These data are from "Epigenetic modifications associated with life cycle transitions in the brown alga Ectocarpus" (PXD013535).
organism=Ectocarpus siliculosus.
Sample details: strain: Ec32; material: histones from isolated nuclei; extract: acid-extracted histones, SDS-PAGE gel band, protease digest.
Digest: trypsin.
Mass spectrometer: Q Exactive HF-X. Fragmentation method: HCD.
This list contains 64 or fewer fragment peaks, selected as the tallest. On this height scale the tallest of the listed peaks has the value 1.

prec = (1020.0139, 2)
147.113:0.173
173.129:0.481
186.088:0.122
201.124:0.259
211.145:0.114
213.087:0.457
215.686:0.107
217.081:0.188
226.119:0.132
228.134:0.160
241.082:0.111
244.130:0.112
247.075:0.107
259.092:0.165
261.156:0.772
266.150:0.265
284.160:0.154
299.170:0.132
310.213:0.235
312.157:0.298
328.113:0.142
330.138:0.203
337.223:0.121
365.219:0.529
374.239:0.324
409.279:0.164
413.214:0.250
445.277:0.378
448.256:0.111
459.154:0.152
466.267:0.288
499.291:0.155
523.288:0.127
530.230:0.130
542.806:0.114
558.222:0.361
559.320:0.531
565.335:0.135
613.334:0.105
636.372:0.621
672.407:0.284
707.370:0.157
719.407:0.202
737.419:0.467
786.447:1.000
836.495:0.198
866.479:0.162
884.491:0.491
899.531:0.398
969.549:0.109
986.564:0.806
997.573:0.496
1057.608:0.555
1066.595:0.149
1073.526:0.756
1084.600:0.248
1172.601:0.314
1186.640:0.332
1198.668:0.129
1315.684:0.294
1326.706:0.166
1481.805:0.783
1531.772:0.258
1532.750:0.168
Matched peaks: 147.113: y1; 247.075: b2; 459.154: b4; 530.230: a5; 558.222: b5; 1073.526: y9; 1172.601: y10; 1481.805: y13
First choice: MDPDVPLVVPEINLEAC(+57.02)K [0.90]
Mods: carbamidomethylation on C17; Formula: C89H147N21O29S2; Monoisotopic mass: 2038.0115 Da; Mass error: +0.9 ppm; Share of listed intensity explained: 15%; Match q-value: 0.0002; Protein's organism: Ectocarpus siliculosus; Order not fixed by the main ion series: M1-D2, P3-D4, P6-V8, P10-C17